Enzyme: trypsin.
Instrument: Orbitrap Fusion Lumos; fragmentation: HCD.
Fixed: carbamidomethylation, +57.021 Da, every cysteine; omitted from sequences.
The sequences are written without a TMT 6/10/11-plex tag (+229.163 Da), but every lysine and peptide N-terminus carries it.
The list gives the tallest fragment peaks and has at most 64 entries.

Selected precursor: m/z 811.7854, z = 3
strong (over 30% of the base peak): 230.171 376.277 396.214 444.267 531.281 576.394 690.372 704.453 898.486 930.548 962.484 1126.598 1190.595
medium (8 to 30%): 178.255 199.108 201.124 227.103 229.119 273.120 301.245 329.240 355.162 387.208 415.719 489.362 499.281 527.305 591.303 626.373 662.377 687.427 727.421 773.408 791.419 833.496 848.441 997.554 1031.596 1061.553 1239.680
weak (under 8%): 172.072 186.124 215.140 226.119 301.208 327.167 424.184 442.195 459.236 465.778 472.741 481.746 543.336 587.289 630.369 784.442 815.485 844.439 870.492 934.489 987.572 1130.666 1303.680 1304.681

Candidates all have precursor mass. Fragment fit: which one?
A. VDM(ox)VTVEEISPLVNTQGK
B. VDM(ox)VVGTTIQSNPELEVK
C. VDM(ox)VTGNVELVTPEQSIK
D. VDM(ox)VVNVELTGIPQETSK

C (VDM(ox)VTGNVELVTPEQSIK). In terms of matched b and y ions, the counts are 7 for A, 5 for B, 19 for C and 6 for D.

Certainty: 0.99
Interpreted peaks: 376.277 is y1, 489.362 is y2, 576.394 is y3, 704.453 is y4, 833.496 is y5, 930.548 is y6, 465.778 is y6(2+), 1031.596 is y7, 1130.666 is y8, 329.240 is b1, 444.267 is b2, 591.303 is b3, 690.372 is b4, 791.419 is b5, 848.441 is b6, 962.484 is b7, 1061.553 is b8, 1190.595 is b9, 1303.680 is b10, 687.427 is y4-17, 815.485 is y5-18, 527.305 is b3-64, 626.373 is b4-64, 727.421 is b5-64, 773.408 is b5-18, 784.442 is b6-64, 898.486 is b7-64, 997.554 is b8-64, 1126.598 is b9-64, 1239.680 is b10-64, 301.245 is a1, 662.377 is a4, 934.489 is a7, 172.072 is internal-GN, 199.108 is internal-TP, 201.124 is internal-VT, 227.103 is internal-PE, 229.119 is internal-VE, 273.120 is internal-TGN, 355.162 is internal-PEQ, 442.195 is internal-PEQS, 230.171 is whole tag, 1304.681 is b10 iso1